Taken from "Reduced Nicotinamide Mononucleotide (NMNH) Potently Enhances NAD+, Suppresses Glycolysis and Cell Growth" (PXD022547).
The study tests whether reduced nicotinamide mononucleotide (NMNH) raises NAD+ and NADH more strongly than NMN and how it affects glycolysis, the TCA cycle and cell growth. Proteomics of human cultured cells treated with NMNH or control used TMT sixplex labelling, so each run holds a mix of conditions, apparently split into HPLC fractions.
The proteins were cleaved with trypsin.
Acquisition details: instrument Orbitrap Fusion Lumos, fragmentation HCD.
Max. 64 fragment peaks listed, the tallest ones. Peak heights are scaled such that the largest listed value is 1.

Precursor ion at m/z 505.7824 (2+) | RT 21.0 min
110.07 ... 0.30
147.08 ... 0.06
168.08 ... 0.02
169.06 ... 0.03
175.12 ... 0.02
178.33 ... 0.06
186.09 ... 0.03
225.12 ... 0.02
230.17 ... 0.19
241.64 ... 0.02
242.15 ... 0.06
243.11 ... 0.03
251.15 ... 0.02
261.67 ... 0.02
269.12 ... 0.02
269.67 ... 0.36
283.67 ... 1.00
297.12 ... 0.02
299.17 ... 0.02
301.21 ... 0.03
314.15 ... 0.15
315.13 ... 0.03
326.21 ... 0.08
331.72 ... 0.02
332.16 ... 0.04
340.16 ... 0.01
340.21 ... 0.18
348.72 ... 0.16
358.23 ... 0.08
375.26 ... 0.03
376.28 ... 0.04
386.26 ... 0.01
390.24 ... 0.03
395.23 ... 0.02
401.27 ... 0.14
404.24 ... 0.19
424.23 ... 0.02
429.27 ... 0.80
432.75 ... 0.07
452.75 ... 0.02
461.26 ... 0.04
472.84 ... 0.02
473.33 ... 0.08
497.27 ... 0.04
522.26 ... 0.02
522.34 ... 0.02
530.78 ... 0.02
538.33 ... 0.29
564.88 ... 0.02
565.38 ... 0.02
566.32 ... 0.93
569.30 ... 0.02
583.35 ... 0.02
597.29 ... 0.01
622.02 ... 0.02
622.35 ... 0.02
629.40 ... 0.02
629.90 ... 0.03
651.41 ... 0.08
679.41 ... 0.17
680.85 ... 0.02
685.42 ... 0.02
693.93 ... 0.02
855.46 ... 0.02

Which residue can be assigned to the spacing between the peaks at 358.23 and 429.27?
Subtraction gives 71.04, which matches the residue mass of alanine (A) (71.04).

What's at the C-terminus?
A = alanine.

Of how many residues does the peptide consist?
Number of residues: 9.

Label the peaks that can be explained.
147.08 y2 +GA | 332.16 y4 +QG | 301.21 b1 +(tmt)-A | 358.23 b2 +G | 429.27 b3 +A | 566.32 b4 +H | 283.67 b4^2+ | 679.41 b5 +L | 340.21 b5^2+ | 404.24 b6^2+ +Q | 432.75 b7^2+ +G | 461.26 b8^2+ +G | 186.09 y3-H2O | 314.15 y4-H2O | 315.13 y4-NH3 | 395.23 b6-H2O^2+ | 424.23 b7-NH3^2+ | 452.75 b8-NH3^2+ | 401.27 a3 | 538.33 a4 | 651.41 a5 | 497.27 precursor-NH3^2+ | 242.15 internal LQ | 243.11 internal QGG | 251.15 internal HL | 299.17 internal LQG | 110.07 imm. H | 230.17 whole tag

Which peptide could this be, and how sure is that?
(tmt)-AGAHLQGGA
Certainty: near certain, 99%
Could also be: none

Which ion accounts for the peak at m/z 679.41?
m/z 679.41 corresponds to b5, i.e. the first 5 residues (AGAHL), charge 1+.

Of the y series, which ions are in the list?
y2 and y4.